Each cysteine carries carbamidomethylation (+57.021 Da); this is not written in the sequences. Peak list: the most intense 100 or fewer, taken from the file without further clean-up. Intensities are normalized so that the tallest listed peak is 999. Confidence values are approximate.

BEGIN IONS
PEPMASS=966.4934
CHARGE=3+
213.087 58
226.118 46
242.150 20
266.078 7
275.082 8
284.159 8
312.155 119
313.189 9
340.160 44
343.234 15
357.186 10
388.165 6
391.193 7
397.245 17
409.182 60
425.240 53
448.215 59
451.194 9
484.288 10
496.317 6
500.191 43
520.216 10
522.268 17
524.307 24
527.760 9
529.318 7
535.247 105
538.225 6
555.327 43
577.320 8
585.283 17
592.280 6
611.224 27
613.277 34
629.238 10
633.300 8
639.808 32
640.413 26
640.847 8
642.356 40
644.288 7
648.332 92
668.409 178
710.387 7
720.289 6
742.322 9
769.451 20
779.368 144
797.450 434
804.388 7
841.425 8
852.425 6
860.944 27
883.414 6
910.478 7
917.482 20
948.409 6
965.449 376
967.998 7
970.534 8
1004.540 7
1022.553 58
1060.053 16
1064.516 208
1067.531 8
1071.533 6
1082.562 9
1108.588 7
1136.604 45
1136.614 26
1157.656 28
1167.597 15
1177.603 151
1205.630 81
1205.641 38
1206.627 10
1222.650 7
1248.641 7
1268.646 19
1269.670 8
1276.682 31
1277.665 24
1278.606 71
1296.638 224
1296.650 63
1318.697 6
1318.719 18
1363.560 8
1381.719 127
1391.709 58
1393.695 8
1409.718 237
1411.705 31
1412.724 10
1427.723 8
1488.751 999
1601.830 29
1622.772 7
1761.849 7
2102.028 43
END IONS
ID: LRDVAIEPQNCIPDVIVWMISGSER, 0.99
Mass error: +0.3 ppm
Source protein: C2 domain-containing protein (NEMVEDRAFT_v1g98802, A7RZG6)
Location: 567-591
Organism: Nematostella vectensis
Neutral mass: 2896.458 Da
Order taken from the database: L1-V4, P8-Q9, V17-W18, S23-R25
Peak annotations:
213.087 internal PD
226.118 internal PQ
275.082 internal NC
312.155 internal PDV
340.160 internal PQN
388.165 internal NCI
391.193 y3
425.240 internal IPDV
448.215 y4
484.288 b4
500.191 internal PQNC
524.307 internal PDVIV
535.247 y5
555.327 b5
613.277 internal PQNCI
640.413 a6
648.332 y6
668.409 b6
710.387 internal PDVIVW
779.368 y7
797.450 b7
852.425 b15-NH3²⁺
860.944 b15²⁺
917.482 b16²⁺
1004.540 b9-H2O
1022.553 b9
1060.053 b18²⁺
1064.516 y9
1136.604 b10
1177.603 y10
1268.646 a11
1276.682 y11
1296.638 b11
1381.719 a12
1391.709 y12
1409.718 b12
1488.751 y13
1601.830 y14
1761.849 y15

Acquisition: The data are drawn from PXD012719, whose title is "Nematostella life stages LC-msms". The sample under study is from Nematostella vectensis. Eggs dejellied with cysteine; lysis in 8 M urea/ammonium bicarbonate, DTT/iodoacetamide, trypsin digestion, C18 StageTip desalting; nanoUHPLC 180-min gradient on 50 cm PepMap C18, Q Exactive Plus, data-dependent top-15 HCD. Digestion protease: trypsin. Charge deconvolution was applied to those fragments whose charge was readable.